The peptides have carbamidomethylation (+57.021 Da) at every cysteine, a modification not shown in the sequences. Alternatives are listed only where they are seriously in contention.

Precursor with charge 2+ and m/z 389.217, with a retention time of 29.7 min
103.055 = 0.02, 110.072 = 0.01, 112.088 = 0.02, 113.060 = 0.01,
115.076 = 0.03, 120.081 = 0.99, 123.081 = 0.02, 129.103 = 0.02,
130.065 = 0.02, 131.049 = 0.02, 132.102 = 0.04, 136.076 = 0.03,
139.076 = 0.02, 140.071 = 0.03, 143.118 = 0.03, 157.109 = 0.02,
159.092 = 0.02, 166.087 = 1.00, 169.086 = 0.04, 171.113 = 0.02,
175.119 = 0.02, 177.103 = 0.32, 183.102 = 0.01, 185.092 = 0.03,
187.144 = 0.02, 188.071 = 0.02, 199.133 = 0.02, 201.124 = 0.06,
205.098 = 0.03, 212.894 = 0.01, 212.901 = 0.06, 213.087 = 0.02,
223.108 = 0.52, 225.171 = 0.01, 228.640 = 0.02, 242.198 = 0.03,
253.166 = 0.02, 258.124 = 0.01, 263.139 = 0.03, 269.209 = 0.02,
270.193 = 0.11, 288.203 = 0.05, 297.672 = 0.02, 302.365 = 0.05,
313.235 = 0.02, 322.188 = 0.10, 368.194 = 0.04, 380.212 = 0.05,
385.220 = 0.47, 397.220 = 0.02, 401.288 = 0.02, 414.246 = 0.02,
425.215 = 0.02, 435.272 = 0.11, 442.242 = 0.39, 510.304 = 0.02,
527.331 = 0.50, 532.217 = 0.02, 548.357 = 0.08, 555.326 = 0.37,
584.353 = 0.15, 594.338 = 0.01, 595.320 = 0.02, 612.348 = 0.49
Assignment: VERGIGF, probability 0.75
Precursor neutral mass: 776.419 Da
Matched peaks:
112.09,immonium R-NH3
120.08,immonium F
143.12,GI-CO internal
166.09,y1
171.11,GI internal
201.12,a2
205.10,y2-H2O
223.11,y2
297.67,b6-H2O^2+
368.19,b3-NH3
380.21,precursor-H2O^2+
385.22,b3
414.25,a4
425.22,b4-NH3
442.24,b4
527.33,a5
555.33,b5
584.35,a6
594.34,b6-H2O
595.32,b6-NH3
612.35,b6

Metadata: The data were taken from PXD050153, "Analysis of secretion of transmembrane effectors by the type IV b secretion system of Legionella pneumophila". The sample was obtained from Legionella pneumophila. The study asks how transmembrane-domain effectors of Legionella pneumophila are secreted by the type IVb (Dot/Icm) secretion system. Bacterial crude membranes were separated on a sucrose density gradient into 12 fractions, and fractions were analysed by in-gel digestion and LC-MS/MS to profile effector localisation. Some inner membrane samples were urea-extracted before analysis. Enzyme used for proteolysis: trypsin. Recorded with HCD fragmentation (instrument: Q Exactive).